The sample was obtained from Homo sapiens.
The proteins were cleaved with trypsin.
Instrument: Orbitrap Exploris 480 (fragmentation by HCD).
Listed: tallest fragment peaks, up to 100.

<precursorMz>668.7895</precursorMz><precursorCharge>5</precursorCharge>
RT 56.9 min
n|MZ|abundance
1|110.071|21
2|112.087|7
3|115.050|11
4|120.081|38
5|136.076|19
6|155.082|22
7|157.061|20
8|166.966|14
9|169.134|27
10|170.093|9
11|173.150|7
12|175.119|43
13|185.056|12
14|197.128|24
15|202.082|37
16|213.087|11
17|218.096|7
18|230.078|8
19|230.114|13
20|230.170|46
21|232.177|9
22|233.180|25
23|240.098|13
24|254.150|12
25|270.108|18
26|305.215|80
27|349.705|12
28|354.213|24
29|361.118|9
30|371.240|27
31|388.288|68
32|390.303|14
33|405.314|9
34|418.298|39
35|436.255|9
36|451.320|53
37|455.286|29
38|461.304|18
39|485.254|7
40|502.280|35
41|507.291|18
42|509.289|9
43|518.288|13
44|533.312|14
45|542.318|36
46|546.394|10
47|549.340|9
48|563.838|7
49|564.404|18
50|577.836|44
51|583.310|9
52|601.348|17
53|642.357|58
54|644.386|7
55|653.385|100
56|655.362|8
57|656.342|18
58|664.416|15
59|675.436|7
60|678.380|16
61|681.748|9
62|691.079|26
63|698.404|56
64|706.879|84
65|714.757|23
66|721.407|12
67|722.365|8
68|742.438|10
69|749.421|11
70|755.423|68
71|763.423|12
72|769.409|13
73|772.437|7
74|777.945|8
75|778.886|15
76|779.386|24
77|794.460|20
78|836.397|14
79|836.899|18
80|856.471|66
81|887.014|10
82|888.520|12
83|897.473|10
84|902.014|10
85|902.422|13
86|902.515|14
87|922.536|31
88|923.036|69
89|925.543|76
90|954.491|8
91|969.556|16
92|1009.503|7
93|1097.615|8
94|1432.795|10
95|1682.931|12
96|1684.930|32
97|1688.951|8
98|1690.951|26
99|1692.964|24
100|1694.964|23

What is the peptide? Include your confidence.
[+304.2071]-K[+304.2071]GDSSAEELK[+304.2071]LATQLTGPVMPVR
Reliability: high, 99%
Competing matches: none in contention

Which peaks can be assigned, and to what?
imm R-NH3 = 112.087 | y1 = 175.119 | internal-GPV = 254.150 | whole tag = 305.215 | y6^2 = 349.705 | y3-NH3 = 354.213 | y3 = 371.240 | b3^2 = 455.286 | y4-NH3 = 485.254 | y4 = 502.280 | b5-H2O^2 = 533.312 | b5^2 = 542.318 | b6^2 = 577.836 | y5 = 601.348 | b7^2 = 642.357 | b10^3 = 653.385 | internal-ELK[+304.2071] = 675.436 | b11^3 = 691.079 | y6 = 698.404 | b8^2 = 706.879 | b12^3 = 714.757 | y7 = 755.423 | b9^2 = 763.423 | y8 = 856.471 | y9 = 969.556 | y10 = 1097.615